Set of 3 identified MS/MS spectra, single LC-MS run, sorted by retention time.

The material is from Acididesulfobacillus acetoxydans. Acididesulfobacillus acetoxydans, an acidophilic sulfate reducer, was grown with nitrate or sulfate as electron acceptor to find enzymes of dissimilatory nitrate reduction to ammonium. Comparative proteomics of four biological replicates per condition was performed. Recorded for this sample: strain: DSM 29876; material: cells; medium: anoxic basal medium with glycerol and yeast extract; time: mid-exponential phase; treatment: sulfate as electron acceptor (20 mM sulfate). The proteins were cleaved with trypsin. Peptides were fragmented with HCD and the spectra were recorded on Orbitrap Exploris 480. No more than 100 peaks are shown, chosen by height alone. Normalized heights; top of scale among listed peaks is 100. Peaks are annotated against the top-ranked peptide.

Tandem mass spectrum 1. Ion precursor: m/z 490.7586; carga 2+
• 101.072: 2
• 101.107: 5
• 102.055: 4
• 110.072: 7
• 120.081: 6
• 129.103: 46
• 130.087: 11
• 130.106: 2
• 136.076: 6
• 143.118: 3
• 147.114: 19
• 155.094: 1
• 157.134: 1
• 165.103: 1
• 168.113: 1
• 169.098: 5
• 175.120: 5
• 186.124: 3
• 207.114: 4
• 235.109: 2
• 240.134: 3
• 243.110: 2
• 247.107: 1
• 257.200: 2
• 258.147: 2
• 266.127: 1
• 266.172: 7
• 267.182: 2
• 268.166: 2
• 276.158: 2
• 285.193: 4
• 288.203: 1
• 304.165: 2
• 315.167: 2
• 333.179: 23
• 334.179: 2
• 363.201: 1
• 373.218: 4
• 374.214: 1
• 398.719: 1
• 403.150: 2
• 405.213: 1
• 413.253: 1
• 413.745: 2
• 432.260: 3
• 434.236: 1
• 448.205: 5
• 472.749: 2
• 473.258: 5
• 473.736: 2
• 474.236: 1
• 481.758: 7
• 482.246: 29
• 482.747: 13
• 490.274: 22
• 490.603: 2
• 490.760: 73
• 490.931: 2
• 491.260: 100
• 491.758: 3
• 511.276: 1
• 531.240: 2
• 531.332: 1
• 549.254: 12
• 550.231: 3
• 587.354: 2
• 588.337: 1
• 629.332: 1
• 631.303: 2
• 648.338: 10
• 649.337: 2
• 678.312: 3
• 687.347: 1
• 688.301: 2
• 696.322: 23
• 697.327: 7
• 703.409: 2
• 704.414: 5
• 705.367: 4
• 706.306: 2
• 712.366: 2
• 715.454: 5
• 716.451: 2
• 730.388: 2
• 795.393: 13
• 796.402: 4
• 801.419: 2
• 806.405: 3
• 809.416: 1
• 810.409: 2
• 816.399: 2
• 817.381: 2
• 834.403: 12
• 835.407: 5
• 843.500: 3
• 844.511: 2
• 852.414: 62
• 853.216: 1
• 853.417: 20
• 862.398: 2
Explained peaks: 147.114 -> y1, 276.158 -> y2, 333.179 -> y3, 448.205 -> y4, 549.254 -> y5, 696.322 -> y6, 795.393 -> y7, 852.414 -> y8, 186.124 -> b2, 285.193 -> b3, 432.260 -> b4, 648.338 -> b6, 834.403 -> b8, 129.103 -> y1-H2O, 130.087 -> y1-NH3, 258.147 -> y2-H2O, 315.167 -> y3-H2O, 531.240 -> y5-H2O, 266.127 -> y5-H2O++, 678.312 -> y6-H2O, 168.113 -> b2-H2O, 169.098 -> b2-NH3, 267.182 -> b3-H2O, 268.166 -> b3-NH3, 687.347 -> b7-H2O, 816.399 -> b8-H2O, 817.381 -> b8-NH3, 101.107 -> a1, 257.200 -> a3, 806.405 -> a8, 481.758 -> precursor-H2O++, 482.246 -> precursor-NH3++, 490.760 -> precursor++, 304.165 -> internal-GVF, 403.150 -> internal-TDGE, 405.213 -> internal-GVFT, 102.055 -> E immonium, 120.081 -> F immonium, 130.106 -> y1-H2O isotope, 334.179 -> y3 isotope, 482.747 -> precursor-NH3++ isotope, 649.337 -> b6 isotope, 697.327 -> y6 isotope, 796.402 -> y7 isotope, 835.407 -> b8 isotope, 853.417 -> y8 isotope
Hits:
- KGVFTDGEK: firm, 99%

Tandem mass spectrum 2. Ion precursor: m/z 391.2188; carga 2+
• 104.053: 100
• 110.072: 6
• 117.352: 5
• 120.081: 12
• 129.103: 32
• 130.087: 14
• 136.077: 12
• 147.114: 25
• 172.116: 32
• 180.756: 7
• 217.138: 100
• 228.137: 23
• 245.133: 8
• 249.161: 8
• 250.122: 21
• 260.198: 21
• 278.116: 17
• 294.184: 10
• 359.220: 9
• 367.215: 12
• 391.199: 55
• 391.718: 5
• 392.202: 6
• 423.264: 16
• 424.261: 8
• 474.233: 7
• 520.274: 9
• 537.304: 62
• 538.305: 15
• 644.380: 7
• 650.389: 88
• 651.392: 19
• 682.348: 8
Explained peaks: 147.114 -> y1, 260.198 -> y2, 537.304 -> y5, 650.389 -> y6, 245.133 -> b2, 129.103 -> y1-H2O, 130.087 -> y1-NH3, 520.274 -> y5-NH3, 217.138 -> a2, 278.116 -> internal-GYG, 391.199 -> internal-LGYG, 104.053 -> M immonium, 136.077 -> Y immonium, 392.202 -> internal-LGYG isotope, 538.305 -> y5 isotope, 651.392 -> y6 isotope
Hits:
- MLGYGLK: firm, 98%

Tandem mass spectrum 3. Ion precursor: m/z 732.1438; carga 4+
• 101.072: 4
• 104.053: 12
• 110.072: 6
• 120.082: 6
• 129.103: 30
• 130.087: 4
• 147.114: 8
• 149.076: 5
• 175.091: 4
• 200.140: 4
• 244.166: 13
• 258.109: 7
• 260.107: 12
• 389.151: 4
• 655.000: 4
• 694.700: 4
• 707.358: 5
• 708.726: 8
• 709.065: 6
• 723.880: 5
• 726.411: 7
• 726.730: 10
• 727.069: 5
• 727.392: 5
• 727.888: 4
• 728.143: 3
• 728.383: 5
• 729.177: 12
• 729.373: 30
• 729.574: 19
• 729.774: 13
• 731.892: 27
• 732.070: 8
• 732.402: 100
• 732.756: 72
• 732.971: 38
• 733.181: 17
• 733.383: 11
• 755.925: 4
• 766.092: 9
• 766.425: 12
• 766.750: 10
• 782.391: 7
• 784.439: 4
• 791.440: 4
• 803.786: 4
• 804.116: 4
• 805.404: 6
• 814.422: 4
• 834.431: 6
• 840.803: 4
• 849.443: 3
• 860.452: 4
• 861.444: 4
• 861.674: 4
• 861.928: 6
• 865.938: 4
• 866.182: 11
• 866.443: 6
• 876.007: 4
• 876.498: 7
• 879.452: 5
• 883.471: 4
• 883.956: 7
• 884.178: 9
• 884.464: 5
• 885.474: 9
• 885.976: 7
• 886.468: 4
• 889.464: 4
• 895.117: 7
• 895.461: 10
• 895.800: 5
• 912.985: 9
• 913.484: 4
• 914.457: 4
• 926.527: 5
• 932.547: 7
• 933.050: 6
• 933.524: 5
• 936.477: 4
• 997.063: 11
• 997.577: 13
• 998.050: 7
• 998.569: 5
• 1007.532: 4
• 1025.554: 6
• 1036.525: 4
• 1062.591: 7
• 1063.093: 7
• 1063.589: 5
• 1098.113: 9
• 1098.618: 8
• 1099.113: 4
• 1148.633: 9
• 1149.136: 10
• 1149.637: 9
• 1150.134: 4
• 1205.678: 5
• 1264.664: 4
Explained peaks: 147.114 -> y1, 876.007 -> y16++, 932.547 -> y17++, 997.063 -> y18++, 1062.591 -> y19++, 708.726 -> y19+++, 1098.113 -> y20++, 1148.633 -> y21++, 766.092 -> y21+++, 803.786 -> y22+++, 260.107 -> b2, 389.151 -> b3, 129.103 -> y1-H2O, 130.087 -> y1-NH3, 101.072 -> Q immonium, 104.053 -> M immonium, 110.072 -> H immonium, 709.065 -> y19+++ isotope, 766.425 -> y21+++ isotope, 804.116 -> y22+++ isotope, 933.050 -> y17++ isotope, 1063.093 -> y19++ isotope, 1063.589 -> y19++ 2nd isotope, 1098.618 -> y20++ isotope, 1099.113 -> y20++ 2nd isotope, 1149.136 -> y21++ isotope, 1149.637 -> y21++ 2nd isotope, 1150.134 -> y21++ 3rd isotope
Hits:
- MQEQITAMELQNLREAIAAHTLSAKK: firm, 98%